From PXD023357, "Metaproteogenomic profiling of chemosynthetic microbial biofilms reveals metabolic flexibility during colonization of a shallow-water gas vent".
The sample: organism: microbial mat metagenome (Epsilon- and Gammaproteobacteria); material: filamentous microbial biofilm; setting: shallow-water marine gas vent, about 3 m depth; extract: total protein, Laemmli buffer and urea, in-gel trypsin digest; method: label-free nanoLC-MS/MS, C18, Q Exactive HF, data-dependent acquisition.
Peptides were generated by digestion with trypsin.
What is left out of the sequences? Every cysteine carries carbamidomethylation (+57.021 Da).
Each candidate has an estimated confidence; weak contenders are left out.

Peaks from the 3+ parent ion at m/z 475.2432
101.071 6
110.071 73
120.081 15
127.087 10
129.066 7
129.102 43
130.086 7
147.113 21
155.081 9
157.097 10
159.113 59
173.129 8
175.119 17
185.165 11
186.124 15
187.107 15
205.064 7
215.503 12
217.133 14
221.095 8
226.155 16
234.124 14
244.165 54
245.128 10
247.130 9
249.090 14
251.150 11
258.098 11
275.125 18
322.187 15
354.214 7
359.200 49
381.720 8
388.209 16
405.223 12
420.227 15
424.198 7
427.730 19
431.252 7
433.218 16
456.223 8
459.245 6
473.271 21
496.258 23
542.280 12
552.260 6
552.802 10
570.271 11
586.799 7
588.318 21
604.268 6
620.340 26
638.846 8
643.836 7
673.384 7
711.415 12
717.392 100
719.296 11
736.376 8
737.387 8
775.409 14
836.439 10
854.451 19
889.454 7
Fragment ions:
mz,ion
717.392,y6
110.071,immonium H
244.165,y2
359.200,y6++
129.102,y1-H2O
620.340,y5
496.258,y8++
473.271,y4
588.318,y10++
147.113,y1
854.451,y7
427.730,y7++
275.125,HH internal
388.209,IHH internal
226.155,y2-H2O
322.187,AIH internal
120.081,immonium F
217.133,PF-CO internal
249.090,b2
570.271,b5
251.150,IH internal
245.128,PF internal
836.439,y7-H2O
552.802,y9++
247.130,HH-CO internal
221.095,a2
638.846,y11++
130.086,y1-NH3
354.214,y3-H2O
101.071,immonium Q
459.245,AIHH internal
552.260,b5-H2O
Plausible peptides:
* M(+15.99)TAIHHPFTQPK (99%)
Chemical formula: C64H98N18O17S
Theoretical neutral mass: 1422.7078 Da
Precursor mass error: -0.0 ppm
Explained intensity: 65%
Backbone bonds with an ion: 10 of 11
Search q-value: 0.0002